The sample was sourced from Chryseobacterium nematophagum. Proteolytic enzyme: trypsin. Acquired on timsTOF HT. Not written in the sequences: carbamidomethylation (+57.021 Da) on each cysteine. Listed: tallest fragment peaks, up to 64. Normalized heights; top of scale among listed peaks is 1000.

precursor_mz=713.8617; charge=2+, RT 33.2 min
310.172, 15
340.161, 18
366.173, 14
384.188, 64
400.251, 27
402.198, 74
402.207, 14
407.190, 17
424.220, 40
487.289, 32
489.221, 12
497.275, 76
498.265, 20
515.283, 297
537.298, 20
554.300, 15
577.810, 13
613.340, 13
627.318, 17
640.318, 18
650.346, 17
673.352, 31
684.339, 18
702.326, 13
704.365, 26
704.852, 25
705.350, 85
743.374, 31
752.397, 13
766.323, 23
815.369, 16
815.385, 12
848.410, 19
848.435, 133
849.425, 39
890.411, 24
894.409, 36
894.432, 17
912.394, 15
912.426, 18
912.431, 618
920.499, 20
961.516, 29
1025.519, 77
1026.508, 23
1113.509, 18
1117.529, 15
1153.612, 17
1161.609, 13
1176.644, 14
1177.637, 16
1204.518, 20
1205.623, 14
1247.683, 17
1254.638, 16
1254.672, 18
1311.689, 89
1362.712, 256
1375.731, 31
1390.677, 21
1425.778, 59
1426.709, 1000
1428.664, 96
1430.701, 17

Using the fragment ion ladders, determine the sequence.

From precursor m/z 713.8617 and charge 2+, the neutral mass comes to 1425.709 Da.

y ions read from the C-terminal end; the starting point is water plus a proton (19.018):
y2 310.172: +291.154 = a gap that may be K + Y (this step gives no order)
y3 424.220: +114.048 = N
y4 537.298: +113.078 = L/I
y5 684.339: +147.041 = M(+15.99)
y6 815.385: +131.046 = M
y7 912.431: +97.046 = P
y8 1025.519: +113.088 = L/I
y9 1153.612: +128.093 = K
y10 1254.672: +101.060 = T
y11 1311.689: +57.017 = G
Beyond the last y ion, up to the whole peptide (MH+): 115.03 = D

b series, read from the N-terminus, starting from a proton (1.007):
b ion 402.198: +401.191 = an unassigned stretch
b ion 515.283: +113.085 = L/I
b ion 743.374: +228.091 = a gap that may be M + P, or N + N (this step gives no order)
b ion 890.411: +147.037 = M(+15.99)
b ion 1117.529: +227.118 = a gap that may be L/I + N, or Q + V (this step gives no order)
From the final b ion to the full peptide (MH+, water subtracted): 291.18 = a gap that may be K + Y (this step gives no order)

Partial sequence: DGTKLPMM[Oxidation]LN<gap 291.154>. Each L may be isoleucine.

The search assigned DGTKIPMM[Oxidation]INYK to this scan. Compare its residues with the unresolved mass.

YK weighs 291.158, for the gap of 291.154.
Its calculated mass is 1425.700 Da, and the precursor gives 1425.709.

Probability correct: 0.98
Assignments: y2 (310.172); b4-H2O (384.188); b4 (402.198); y3-NH3 (407.190); y3 (424.220); a5 (487.289); int. IPMM[Oxidation] (489.221); b5-H2O (497.275); b5-NH3 (498.265); b5 (515.283); y4 (537.298); y5 (684.339); prec-H2O^2 (704.852); prec-NH3^2 (705.350); b7 (743.374); int. PMM[Oxidation]INY (766.323); y6 (815.385); y7-CH4SO (848.435); b8 (890.411); y7 (912.431); y8-CH4SO (961.516); y8 (1025.519); b10 (1117.529); y9 (1153.612); y11-CH4SO (1247.683); y10 (1254.672); y11 (1311.689); prec (1426.709)